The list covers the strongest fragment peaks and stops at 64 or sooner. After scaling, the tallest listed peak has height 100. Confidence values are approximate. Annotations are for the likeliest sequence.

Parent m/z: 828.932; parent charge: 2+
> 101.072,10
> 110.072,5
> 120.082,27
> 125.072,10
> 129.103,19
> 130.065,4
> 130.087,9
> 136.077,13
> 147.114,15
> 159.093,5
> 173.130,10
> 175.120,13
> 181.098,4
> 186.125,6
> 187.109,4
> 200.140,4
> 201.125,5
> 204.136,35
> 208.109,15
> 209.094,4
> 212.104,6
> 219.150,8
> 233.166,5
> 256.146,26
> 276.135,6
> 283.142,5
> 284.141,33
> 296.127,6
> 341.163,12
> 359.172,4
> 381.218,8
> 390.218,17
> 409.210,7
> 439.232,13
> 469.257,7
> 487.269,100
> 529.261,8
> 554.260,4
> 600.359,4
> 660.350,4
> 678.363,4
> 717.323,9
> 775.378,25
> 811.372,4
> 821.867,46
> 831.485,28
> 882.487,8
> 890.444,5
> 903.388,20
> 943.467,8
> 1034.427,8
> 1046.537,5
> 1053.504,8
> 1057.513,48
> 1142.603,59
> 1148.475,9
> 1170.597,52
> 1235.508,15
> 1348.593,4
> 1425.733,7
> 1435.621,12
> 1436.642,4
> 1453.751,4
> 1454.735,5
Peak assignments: 487.269 -> y4 | 1142.603 -> a10 | 1170.597 -> b10 | 1057.513 -> b9 | 204.136 -> y2 | 284.141 -> internal-PW | 120.082 -> imm F | 256.146 -> internal-PW-CO | 775.378 -> b6 | 129.103 -> y1-H2O | 390.218 -> y3 | 147.114 -> y1 | 341.163 -> internal-PWG | 101.072 -> imm Q | 130.087 -> y1-NH3 | 219.150 -> a2 | 529.261 -> b9²⁺ | 943.467 -> b8 | 882.487 -> y8 | 469.257 -> y4-H2O | 186.125 -> y2-H2O | 276.135 -> internal-FQ | 283.142 -> internal-PAN | 159.093 -> imm W | 600.359 -> y5 | 660.350 -> b5 | 187.109 -> y2-NH3
Top hit: VFQERDPANIPWGK, probability 99%
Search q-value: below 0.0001; Taxon: Candida albicans; Measured neutral mass: 1655.849 Da; Residues whose order the peaks leave open: V1-R5, P7-A8

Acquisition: The analysed material came from Candida albicans. Sample conditions: material: isolated mitochondria; extract: FASP trypsin digest. Proteolysis: trypsin. Instrument and fragmentation method: LTQ Orbitrap Elite, HCD.